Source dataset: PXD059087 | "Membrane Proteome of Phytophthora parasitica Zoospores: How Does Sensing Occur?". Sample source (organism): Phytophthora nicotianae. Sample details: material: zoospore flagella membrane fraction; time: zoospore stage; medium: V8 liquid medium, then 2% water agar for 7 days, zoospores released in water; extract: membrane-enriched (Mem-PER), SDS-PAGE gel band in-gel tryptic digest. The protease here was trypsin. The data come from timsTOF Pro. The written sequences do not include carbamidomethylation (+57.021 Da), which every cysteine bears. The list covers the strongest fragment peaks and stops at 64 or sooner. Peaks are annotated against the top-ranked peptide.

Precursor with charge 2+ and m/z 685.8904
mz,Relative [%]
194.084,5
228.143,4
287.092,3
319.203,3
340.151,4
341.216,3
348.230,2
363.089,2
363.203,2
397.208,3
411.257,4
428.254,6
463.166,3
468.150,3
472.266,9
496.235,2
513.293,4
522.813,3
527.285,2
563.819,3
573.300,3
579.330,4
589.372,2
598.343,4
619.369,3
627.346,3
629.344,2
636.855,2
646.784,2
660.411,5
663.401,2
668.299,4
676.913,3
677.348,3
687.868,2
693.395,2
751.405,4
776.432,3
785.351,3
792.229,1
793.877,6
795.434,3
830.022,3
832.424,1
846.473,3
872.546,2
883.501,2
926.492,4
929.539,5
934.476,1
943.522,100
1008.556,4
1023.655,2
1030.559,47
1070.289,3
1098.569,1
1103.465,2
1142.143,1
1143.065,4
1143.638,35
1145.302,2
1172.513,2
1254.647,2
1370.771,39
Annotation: 341.216 b3 | 363.203 y3 | 428.254 b4 | 472.266 y9^2 | 563.819 y11-NH3^2 | 589.372 y5 | 627.346 y12-H2O^2 | 660.411 y6 | 846.473 y8 | 926.492 y9-NH3 | 943.522 y9 | 1008.556 b10 | 1030.559 y10 | 1143.638 y11 | 1254.647 y12-NH3 | 1370.771 precursor
Leading candidate: VQLSPADALLSTR
Assignment confidence: 99%
Close rivals: nothing close
PTMs: none | Formula: C59H103N17O20 | Calculated mass: 1369.7565 Da | Mass error: +7.1 ppm | Explained intensity: 67% | Backbone bonds with an ion: 7 of 12 | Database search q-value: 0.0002 | Measured neutral mass: 1369.766 Da